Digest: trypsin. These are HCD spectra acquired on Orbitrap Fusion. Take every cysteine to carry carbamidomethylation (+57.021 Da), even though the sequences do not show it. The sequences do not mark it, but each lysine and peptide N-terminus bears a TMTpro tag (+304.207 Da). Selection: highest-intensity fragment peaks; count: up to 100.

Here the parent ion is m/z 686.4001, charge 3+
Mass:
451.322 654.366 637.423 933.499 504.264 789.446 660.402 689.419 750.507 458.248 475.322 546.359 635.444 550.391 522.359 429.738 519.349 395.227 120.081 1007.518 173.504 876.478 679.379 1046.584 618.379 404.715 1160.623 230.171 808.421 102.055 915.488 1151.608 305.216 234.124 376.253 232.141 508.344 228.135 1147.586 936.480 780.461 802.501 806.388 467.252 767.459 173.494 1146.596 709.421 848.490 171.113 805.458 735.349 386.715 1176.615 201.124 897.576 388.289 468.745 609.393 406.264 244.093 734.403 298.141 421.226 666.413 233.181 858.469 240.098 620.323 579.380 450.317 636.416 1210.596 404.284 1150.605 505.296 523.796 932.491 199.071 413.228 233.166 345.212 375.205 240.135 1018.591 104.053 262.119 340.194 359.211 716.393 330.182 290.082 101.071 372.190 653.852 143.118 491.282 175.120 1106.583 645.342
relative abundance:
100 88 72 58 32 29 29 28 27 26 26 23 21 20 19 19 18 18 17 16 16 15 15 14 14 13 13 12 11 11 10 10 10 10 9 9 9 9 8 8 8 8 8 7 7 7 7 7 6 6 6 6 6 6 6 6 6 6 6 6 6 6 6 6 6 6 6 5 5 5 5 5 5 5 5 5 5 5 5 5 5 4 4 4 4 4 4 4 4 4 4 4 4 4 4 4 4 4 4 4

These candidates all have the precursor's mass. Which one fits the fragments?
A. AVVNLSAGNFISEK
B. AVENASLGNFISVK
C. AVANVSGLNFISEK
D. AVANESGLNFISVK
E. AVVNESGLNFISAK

The peptide is AVANESGLNFISVK (D). Looking at matched b and y ions, we get 3 for A, 11 for B, 5 for C, 14 for D and 5 for E.

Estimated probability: 99%
Ions assigned: 102.055 (Imm-E) | 120.081 (Imm-F) | 305.216 (whole tag) | 372.190 (internal SGLN) | 375.205 (internal LNF) | 376.253 (b(1)) | 451.322 (y(1)) | 475.322 (b(2)) | 546.359 (b(3)) | 550.391 (y(2)) | 637.423 (y(3)) | 660.402 (b(4)) | 750.507 (y(4)) | 789.446 (b(5)) | 858.469 (b(6)-H2O) | 876.478 (b(6)) | 897.576 (y(5)) | 915.488 (b(7)-H2O) | 933.499 (b(7)) | 1018.591 (a(8)) | 1046.584 (b(8)) | 1160.623 (b(9))
Probable second peptide in the scan: EALALEEDLTSQK/3 at m/z 685.72, with 505.296 (b(2)) | 579.380 (y(2)) | 618.379 (b(3)) | 666.413 (y(3)) | 689.419 (b(4)) | 767.459 (y(4)) | 802.501 (b(5))